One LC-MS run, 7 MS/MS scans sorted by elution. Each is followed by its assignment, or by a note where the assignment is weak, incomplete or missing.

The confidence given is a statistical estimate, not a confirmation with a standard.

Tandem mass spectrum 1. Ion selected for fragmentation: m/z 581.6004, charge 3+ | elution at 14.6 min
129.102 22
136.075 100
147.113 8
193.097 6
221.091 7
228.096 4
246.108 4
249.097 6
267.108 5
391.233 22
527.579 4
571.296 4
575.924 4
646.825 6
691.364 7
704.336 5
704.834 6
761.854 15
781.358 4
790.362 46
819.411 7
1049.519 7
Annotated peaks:
147.11  y1
391.23  y3
1049.52  y10
646.83  y12++
704.34  y13++
761.85  y14++
790.36  y15++
221.09  b2
129.10  y1-H2O
781.36  y15-H2O++
193.10  a2
575.92  parent-NH3+++
136.08  imm(Y)
704.83  y13++ iso1
ID: YGN[Deamidated]DDKGDGTEAKPFK
Assignment confidence: 85%
Modifications: deamidation on N3
Precursor mass error: -0.1 ppm
Matched intensity: 86%
Cleavages seen: 7 of 15
Order not shown by the fragments: D5-K6, G7-K13, P14-F15

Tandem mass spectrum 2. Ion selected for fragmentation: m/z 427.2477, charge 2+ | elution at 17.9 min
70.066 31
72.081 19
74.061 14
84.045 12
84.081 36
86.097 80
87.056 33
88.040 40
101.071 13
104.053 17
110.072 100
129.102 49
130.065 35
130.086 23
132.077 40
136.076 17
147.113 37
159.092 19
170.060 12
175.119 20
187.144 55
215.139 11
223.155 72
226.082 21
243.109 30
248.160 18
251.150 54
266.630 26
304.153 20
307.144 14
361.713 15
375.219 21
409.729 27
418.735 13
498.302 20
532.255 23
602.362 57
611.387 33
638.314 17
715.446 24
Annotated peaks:
147.11  y1
248.16  y2
498.30  y4
611.39  y5
243.11  b2
129.10  y1-H2O
130.09  y1-NH3
361.71  y6-NH3++
226.08  b2-NH3
87.06  a1
418.74  parent-NH3++
74.06  imm(T)
84.05  imm(Q-NH3)
84.08  imm(K-NH3)
86.10  imm(L/I)
101.07  imm(Q)
110.07  imm(H)
ID: NQLHLTK
Assignment confidence: 95%
Modifications: none
Precursor mass error: -1.1 ppm
Matched intensity: 45%
Cleavages seen: 4 of 6
Order not shown by the fragments: N1-Q2, H4-L5

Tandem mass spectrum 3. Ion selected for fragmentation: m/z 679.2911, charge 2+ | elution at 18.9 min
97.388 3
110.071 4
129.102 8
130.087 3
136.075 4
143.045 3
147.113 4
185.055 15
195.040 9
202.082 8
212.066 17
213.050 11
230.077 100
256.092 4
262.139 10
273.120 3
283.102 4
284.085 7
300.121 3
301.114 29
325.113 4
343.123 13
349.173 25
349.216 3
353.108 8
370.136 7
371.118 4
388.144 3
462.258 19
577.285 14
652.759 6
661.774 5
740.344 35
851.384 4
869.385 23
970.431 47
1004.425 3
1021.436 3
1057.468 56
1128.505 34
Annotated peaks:
147.11  y1
262.14  y2
349.17  y3
462.26  y4
577.29  y5
740.34  y6
869.39  y7
970.43  y8
1057.47  y9
1128.51  y10
230.08  b2
301.11  b3
388.14  b4
129.10  y1-H2O
130.09  y1-NH3
851.38  y7-H2O
212.07  b2-H2O
213.05  b2-NH3
283.10  b3-H2O
284.09  b3-NH3
370.14  b4-H2O
371.12  b4-NH3
202.08  a2
273.12  a3
136.08  imm(Y)
ID: N[Deamidated]NASTEYDLSDK
Assignment confidence: 55%
Other contenders: NN[Deamidated]ASTEYDLSDK - 40%
These differ only in where the modification sits.

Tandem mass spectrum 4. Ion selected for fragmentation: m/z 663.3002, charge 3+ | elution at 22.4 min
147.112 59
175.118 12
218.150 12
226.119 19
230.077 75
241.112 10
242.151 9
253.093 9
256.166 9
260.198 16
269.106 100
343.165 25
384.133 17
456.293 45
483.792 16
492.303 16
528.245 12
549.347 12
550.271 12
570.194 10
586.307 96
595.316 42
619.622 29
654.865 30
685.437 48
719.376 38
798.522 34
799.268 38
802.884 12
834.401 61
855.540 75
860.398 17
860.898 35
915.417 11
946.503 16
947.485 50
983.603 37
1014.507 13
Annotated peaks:
147.11  y1
260.20  y2
719.38  y6
834.40  y7
947.49  y8
595.32  y10++
802.88  y14++
860.40  y15++
619.62  y16+++
269.11  b2
384.13  b3
570.19  b5
799.27  b7
586.31  y10-H2O++
241.11  a2
230.08  DN internal
253.09  HD internal
860.90  y15++ iso1
ID: MHDADNN[Deamidated]NKLDGC[Carbamidomethyl]ELIK
Assignment confidence: 90%
Other contenders: MHDADN[Deamidated]NNKLDGC[Carbamidomethyl]ELIK - 10%
These differ only in where the modification sits.
Modifications: deamidation on N7 and carbamidomethylation on C13
Precursor mass error: +0.6 ppm
Matched intensity: 61%
Cleavages seen: 10 of 16
Order not shown by the fragments: A4-D5, N6-N7, N8-K9, G12-L15

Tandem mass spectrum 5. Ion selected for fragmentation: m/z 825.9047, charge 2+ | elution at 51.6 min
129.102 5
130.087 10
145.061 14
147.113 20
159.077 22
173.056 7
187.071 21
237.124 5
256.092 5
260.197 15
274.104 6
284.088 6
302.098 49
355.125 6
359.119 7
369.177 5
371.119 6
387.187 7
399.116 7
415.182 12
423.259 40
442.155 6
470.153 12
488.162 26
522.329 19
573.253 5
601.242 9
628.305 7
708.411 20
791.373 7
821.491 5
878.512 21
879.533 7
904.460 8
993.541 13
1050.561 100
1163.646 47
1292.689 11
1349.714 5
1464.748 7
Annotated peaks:
147.11  y1
260.20  y2
423.26  y3
522.33  y4
708.41  y5
821.49  y6
878.51  y7
993.54  y8
1050.56  y9
1163.65  y10
1292.69  y11
1349.71  y12
1464.75  y13
187.07  b2
302.10  b3
359.12  b4
488.16  b5
601.24  b6
129.10  y1-H2O
130.09  y1-NH3
284.09  b3-H2O
470.15  b5-H2O
159.08  a2
274.10  a3
573.25  a6
145.06  N[Deamidated]G-CO internal
173.06  N[Deamidated]G internal
415.18  N[Deamidated]GEI internal
ID: DAN[Deamidated]GEIGDGLWVYIK
Assignment confidence: 99%
Modifications: deamidation on N3
Precursor mass error: +0.7 ppm
Matched intensity: 87%
Cleavages seen: 13 of 14
Order not shown by the fragments: D1-A2

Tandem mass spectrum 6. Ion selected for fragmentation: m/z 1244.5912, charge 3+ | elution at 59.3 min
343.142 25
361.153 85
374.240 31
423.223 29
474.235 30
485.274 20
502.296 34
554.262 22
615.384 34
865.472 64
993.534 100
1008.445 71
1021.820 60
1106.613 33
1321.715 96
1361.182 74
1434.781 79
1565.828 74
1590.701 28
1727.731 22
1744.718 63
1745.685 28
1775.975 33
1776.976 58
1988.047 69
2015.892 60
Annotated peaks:
374.24  y3
502.30  y4
615.38  y5
865.47  y7
993.53  y8
1106.61  y9
1321.72  y11
1434.78  y12
1565.83  y13
1775.98  y15
1988.05  y17
1744.72  b20
485.27  y4-NH3
423.22  PDPI internal
554.26  PDPIM internal
1776.98  y15 iso1
ID: STN[Deamidated]GGGATSSSSSTTGSTSQPDPIMLSQLQSYLQNIK
Assignment confidence: 85%
Modifications: deamidation on N3
Precursor mass error: +1.0 ppm
Matched intensity: 63%
Cleavages seen: 11 of 36
Order not shown by the fragments: S1-Q20, P21-D22, P23-I24, S27-Q28, S31-Y32, N35-K37

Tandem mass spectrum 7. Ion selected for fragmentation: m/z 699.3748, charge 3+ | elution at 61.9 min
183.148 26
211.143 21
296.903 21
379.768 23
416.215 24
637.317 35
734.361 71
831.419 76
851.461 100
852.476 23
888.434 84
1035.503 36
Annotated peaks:
734.36  y6
831.42  y7
416.22  y7++
888.43  y8
1035.50  y9
211.14  b2
851.46  b8
183.15  a2
ID: PLFPPGELPLFGPPPAYMR
Assignment confidence: 90%
Modifications: none
Precursor mass error: +2.9 ppm
Matched intensity: 81%
Cleavages seen: 6 of 18
Order not shown by the fragments: P1-L2, F3-L8, P9-L10, P14-R19

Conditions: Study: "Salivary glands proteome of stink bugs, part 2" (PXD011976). The biological source of the sample is Nezara viridula. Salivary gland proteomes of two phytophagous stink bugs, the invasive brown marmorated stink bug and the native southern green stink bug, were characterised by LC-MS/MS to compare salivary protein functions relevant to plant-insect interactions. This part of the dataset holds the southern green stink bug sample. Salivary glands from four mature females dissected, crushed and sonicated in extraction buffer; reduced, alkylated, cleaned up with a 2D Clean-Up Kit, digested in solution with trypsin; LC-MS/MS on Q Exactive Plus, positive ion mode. Sample details: material: salivary glands; sex and stage: mature female; extract: soluble protein extract, trypsin digest. Peptides were generated by digestion with trypsin. The mass spectrometer used for acquisition was Q Exactive Plus.